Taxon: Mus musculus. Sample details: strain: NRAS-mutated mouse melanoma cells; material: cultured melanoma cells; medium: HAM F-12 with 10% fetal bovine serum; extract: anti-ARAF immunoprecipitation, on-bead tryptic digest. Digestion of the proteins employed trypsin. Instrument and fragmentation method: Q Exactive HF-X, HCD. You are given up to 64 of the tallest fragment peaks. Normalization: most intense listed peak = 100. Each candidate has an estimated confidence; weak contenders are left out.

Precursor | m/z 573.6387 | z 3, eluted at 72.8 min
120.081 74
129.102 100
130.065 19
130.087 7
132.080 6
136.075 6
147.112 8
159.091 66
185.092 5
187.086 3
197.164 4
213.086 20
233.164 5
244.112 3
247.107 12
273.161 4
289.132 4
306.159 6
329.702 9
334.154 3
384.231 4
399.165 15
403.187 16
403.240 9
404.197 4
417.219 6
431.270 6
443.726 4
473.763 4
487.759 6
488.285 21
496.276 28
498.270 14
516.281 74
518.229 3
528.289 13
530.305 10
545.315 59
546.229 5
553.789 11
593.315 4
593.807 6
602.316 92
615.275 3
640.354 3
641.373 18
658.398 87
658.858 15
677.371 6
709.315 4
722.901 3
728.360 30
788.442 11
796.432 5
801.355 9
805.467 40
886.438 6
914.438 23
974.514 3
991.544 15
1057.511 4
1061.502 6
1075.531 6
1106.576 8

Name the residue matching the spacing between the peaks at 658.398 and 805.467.
The distance between the peaks is 147.069, which fits the residue mass of phenylalanine (F), 147.068.

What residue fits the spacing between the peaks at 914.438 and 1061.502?
Measured gap 147.064 versus residue mass 147.068: a match to phenylalanine (F).

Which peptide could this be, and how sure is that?
[Gln->pyro-Glu]-QYKIPDWFLNRQK - high

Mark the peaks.
120.081 → imm F
129.102 → y1-H2O
130.087 → y1-NH3
136.075 → imm Y
147.112 → y1
159.091 → imm W
185.092 → internal PD-CO
213.086 → internal PD
247.107 → a2
273.161 → y4²⁺
306.159 → internal WF-CO
329.702 → y5²⁺
334.154 → internal WF
384.231 → internal LNR
399.165 → internal PDW
403.240 → y6²⁺
431.270 → y3
487.759 → y7-NH3²⁺
488.285 → a4
496.276 → y7²⁺
498.270 → b4-H2O
516.281 → b4
528.289 → y4-NH3
545.315 → y4
553.789 → y8²⁺
593.315 → y9-H2O²⁺
593.807 → y9-NH3²⁺
602.316 → y9²⁺
641.373 → y5-NH3
658.398 → y5
658.858 → y10²⁺
722.901 → y11²⁺
728.360 → b6
788.442 → y6-NH3
805.467 → y6
886.438 → a7
914.438 → b7
974.514 → y7-NH3
991.544 → y7
1061.502 → b8
1106.576 → y8

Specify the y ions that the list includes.
y1, y3, y4, y5, y6, y7, y8, y9, y10 and y11.

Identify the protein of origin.
Small ribosomal subunit protein uS13 (Rps18, P62270), residues 76 to 88 (other genes whose proteins hold it: 1).